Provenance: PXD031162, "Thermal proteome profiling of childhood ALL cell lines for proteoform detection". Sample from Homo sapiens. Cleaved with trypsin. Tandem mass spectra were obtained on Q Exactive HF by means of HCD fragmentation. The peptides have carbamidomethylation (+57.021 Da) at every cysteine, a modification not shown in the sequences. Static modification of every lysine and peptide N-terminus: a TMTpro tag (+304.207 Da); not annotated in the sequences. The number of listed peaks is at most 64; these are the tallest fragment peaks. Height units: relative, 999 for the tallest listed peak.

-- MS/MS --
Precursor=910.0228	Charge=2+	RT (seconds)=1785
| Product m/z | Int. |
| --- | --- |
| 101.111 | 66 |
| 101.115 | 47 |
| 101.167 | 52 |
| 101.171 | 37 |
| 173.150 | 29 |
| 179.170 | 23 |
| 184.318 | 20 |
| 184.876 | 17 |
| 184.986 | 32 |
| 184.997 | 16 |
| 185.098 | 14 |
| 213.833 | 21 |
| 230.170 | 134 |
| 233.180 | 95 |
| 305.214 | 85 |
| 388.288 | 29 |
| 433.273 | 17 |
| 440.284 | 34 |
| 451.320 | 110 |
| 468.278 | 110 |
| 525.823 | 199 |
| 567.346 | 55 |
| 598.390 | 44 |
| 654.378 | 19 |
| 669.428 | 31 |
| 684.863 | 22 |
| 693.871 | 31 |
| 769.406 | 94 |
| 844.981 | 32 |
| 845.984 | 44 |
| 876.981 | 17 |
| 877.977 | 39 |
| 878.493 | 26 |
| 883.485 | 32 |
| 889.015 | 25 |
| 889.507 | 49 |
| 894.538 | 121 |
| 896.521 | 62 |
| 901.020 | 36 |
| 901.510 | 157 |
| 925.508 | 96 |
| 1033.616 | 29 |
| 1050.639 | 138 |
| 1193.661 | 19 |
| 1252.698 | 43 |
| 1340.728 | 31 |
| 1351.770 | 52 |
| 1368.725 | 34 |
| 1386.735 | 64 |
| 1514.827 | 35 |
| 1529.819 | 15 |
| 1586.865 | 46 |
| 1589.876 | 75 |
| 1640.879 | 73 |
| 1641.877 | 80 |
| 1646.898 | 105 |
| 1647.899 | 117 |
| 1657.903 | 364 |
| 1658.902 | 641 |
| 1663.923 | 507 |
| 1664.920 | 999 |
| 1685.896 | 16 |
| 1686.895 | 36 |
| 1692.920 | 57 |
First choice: YVSDRPQAFK
How sure: 99%
Explained intensity: 27% | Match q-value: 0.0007 | Protein: Brefeldin A-inhibited guanine nucleotide-exchange protein 1 (ARFGEF1, Q9Y6D6) | Protein positions: 1353-1362 | Protein's organism: Homo sapiens
Peaks accounted for: 525.823 y6^2+ | 901.510 precursor-NH3^2+ | 1050.639 y6 | 894.538 y5 | 468.278 b1 | 451.320 y1 | 925.508 b5 | 769.406 b4 | 305.214 intact tag | 567.346 b2 | 1351.770 y9 | 598.390 y2 | 1252.698 y8 | 901.020 precursor-H2O^2+ | 1368.725 b9 | 440.284 a1 | 1340.728 a9 | 669.428 y3 | 1033.616 y6-NH3 | 684.863 b9^2+ | 654.378 b3